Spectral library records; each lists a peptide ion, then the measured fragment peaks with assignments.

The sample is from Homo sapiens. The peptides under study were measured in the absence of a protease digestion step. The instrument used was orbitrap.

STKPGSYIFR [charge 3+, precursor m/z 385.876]
120.081	33	imm F
123.081	5	?
129.103	94	?
132.102	4	?
133.086	12	?
136.076	92	imm Y
140.107	7	?
143.082	8	?
155.082	13	int PG
158.093	11	y_1-NH3
161.092	8	a_2
165.055	4	?
169.086	8	?
175.120	45	y_1
184.097	15	?
189.087	5	b_2
223.109	7	?
233.166	5	?
242.115	8	int PGS
244.214	5	?
249.161	4	?
254.151	6	?
260.198	4	?
261.156	8	?
305.140	7	?
305.162	19	y_2-NH3
315.160	4	?
322.188	64	y_2
323.150	6	?
325.188	6	?
333.135	10	?
333.171	9	?
343.209	5	?
351.145	14	?
352.199	4	?
369.156	5	?
370.210	5	int KPGS
377.181	6	?
379.188	9	?
389.251	4	?
405.178	8	int PGSY
435.273	63	y_3
496.255	4	?
505.280	4	?
515.358	4	?
522.272	5	?
526.312	5	?
533.275	4	?
540.279	5	b_6-H2O
558.290	5	b_6
598.336	17	y_4
612.411	15	?
673.334	12	?
673.381	5	?
685.373	9	y_5
704.346	4	?
742.390	31	y_6
771.512	12	?
813.440	4	?
821.433	6	y_7-H2O
822.424	5	y_7-NH3
832.466	4	?
839.443	100	y_7
967.538	4	y_8
Match confidence: 0.99

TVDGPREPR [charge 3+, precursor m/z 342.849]
120.081	2	?
128.107	8	?
136.076	3	?
155.118	4	?
156.077	2	?
158.093	5	y_1-NH3
171.113	8	?
172.097	4	?
173.129	58	a_2
175.119	25	y_1
183.114	2	b_2-H2O
201.124	4	b_2
212.140	2	?
233.191	2	?
237.135	2	?
251.201	5	?
253.166	4	?
254.162	4	y_2-H2O
255.146	7	y_2-NH3
257.197	19	?
272.173	63	y_2
279.156	3	?
288.204	2	?
309.156	6	?
325.142	3	?
327.689	2	y_5^2
344.977	13	?
361.027	9	?
382.736	4	?
383.238	4	?
399.237	2	?
401.216	4	y_3
411.749	2	?
412.230	17	?
423.201	2	?
426.212	3	int DGPR
433.761	2	?
440.227	17	int GPRE
456.765	3	?
497.285	2	?
513.316	3	?
527.259	10	?
538.228	2	?
540.290	7	y_4-NH3
555.248	9	?
555.293	2	?
626.328	7	b_6
637.344	15	y_5-NH3
654.324	8	?
694.366	22	y_6-NH3
699.413	2	?
711.391	100	y_6
748.439	7	?
765.468	9	?
793.464	5	?
809.392	12	y_7-NH3
826.417	29	y_7
879.528	7	?
880.455	5	?
896.555	6	?
925.486	20	y_8
931.533	10	?
1007.569	6	?
1024.595	31	?
Match confidence: 0.99

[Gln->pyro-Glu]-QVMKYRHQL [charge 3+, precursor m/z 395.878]
120.081	13	?
123.081	7	?
129.103	88	?
132.102	32	y_1
136.076	85	imm Y
141.103	7	?
155.118	8	?
157.109	9	?
165.055	28	?
182.082	26	?
183.113	67	a_2
197.129	12	?
209.166	8	?
242.151	11	y_2-H2O
243.135	11	y_2-NH3
254.163	8	?
260.143	7	?
275.173	12	?
318.210	21	?
337.141	13	?
339.220	10	?
339.712	37	?
340.721	7	?
348.543	8	?
373.726	9	?
378.161	13	?
382.239	58	?
440.228	13	?
465.769	13	?
474.257	6	?
522.311	15	?
547.312	8	?
554.278	9	?
570.316	58	?
585.333	15	?
599.280	8	?
603.295	16	?
607.369	7	?
634.416	9	?
646.381	8	?
663.406	7	?
679.382	49	?
699.360	20	y_5-NH3
704.422	9	?
705.427	23	?
707.377	100	?
716.384	27	y_5
773.489	17	?
778.448	28	?
789.409	14	b_6
797.466	13	?
806.443	30	?
827.455	32	y_6-NH3
844.485	9	y_6
898.477	65	a_7
905.503	9	?
926.467	21	b_7
943.494	26	?
953.609	9	?
958.496	37	y_7-NH3
975.516	8	y_7
981.611	9	?
994.609	10	?
1072.537	7	?
Match confidence: 0.99

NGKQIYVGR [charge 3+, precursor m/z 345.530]
129.066	2	?
129.103	19	?
136.076	100	imm Y
172.108	4	?
173.093	3	?
175.119	28	y_1
183.113	5	?
186.124	5	int GK
195.113	2	?
196.145	2	?
197.129	2	?
201.124	3	?
205.097	4	?
214.156	2	int QI-CO
215.114	17	y_2-NH3
221.092	5	?
222.124	5	?
224.104	3	?
232.141	43	y_2
235.145	8	int YV-CO
238.119	7	?
242.151	2	int QI
255.146	5	?
263.140	2	int YV
266.114	9	?
282.157	2	b_3-H2O
283.141	14	b_3-NH3
291.180	4	?
296.172	2	?
300.167	6	b_3
314.183	9	y_3-NH3
315.178	14	?
324.167	2	?
331.210	86	y_3
351.178	2	?
369.188	2	?
391.209	3	?
393.188	3	?
394.172	6	?
399.272	2	?
409.256	3	?
410.215	5	b_4-H2O
411.199	11	b_4-NH3
428.226	17	b_4
437.252	7	?
444.293	2	?
454.278	6	?
459.236	2	?
461.242	3	?
465.247	4	?
477.247	2	y_4-NH3
479.261	10	?
494.273	49	y_4
507.257	2	?
513.313	7	a_5
524.283	5	b_5-NH3
541.311	10	b_5
581.354	6	?
593.352	2	?
607.357	15	y_5
718.392	7	y_6-NH3
735.417	13	y_6
743.929	3	?
806.503	2	?
Match confidence: 0.99

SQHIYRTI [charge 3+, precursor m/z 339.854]
120.081	10	?
123.081	3	?
129.103	28	?
132.102	7	y_1
136.076	16	imm Y
149.024	3	?
163.051	3	?
166.062	5	?
173.092	5	?
175.119	12	?
176.082	6	?
183.113	7	?
189.087	3	?
209.104	4	?
209.165	6	?
220.120	9	?
221.104	38	?
223.156	8	?
227.176	6	?
233.150	4	y_2
248.115	8	?
249.099	67	?
251.151	3	?
274.189	3	?
276.167	3	?
289.094	5	?
303.146	11	?
309.156	3	?
317.176	5	?
322.134	7	?
322.167	5	?
322.250	47	?
334.188	3	?
335.147	4	b_3-H2O
353.157	4	b_3
361.222	4	?
362.183	10	?
372.224	5	y_3-NH3
389.251	19	y_3
393.227	3	?
433.257	4	int IYR
439.231	15	?
506.310	7	?
508.289	3	?
534.303	4	y_4-H2O
552.315	100	y_4
587.354	6	?
609.384	11	?
634.370	4	?
635.248	6	?
636.247	11	?
639.336	6	?
665.399	78	y_5
675.383	4	?
689.375	8	?
746.443	7	?
758.414	6	?
799.405	16	?
802.457	14	y_6
828.481	13	?
867.493	3	?
912.505	16	y_7-H2O
913.497	7	y_7-NH3
1027.630	10	?
Match confidence: 0.99

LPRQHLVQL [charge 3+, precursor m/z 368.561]
120.081	31	?
123.042	3	?
123.081	5	?
125.060	2	?
129.103	6	?
132.102	18	y_1
135.081	2	?
137.060	2	?
139.076	4	?
151.076	2	?
159.092	2	?
169.086	3	?
177.092	2	?
181.085	2	?
185.165	2	?
195.101	2	?
197.129	7	?
209.079	3	?
233.166	2	?
237.111	4	?
243.135	4	y_2-NH3
254.162	2	?
259.123	4	?
271.144	12	?
286.112	3	?
305.139	2	?
315.160	2	?
329.176	2	?
333.098	3	?
333.168	3	?
351.146	3	?
351.179	4	?
352.223	4	?
357.206	2	?
416.738	3	?
491.286	9	?
495.305	2	b_4
519.280	19	int PRQH
535.306	2	?
589.298	3	?
604.369	57	a_5
632.364	100	b_5
717.450	40	a_6
731.431	6	int PRQHLV
737.243	4	?
737.300	21	?
737.371	32	?
745.449	28	b_6
797.486	3	?
801.486	3	?
809.457	3	?
816.525	6	a_7
826.481	24	?
844.517	8	b_7
914.569	3	?
927.542	6	?
933.555	8	?
939.566	15	?
943.555	7	?
955.525	4	?
973.550	19	?
990.577	53	?
1086.632	7	?
1103.663	15	?
Match confidence: 0.99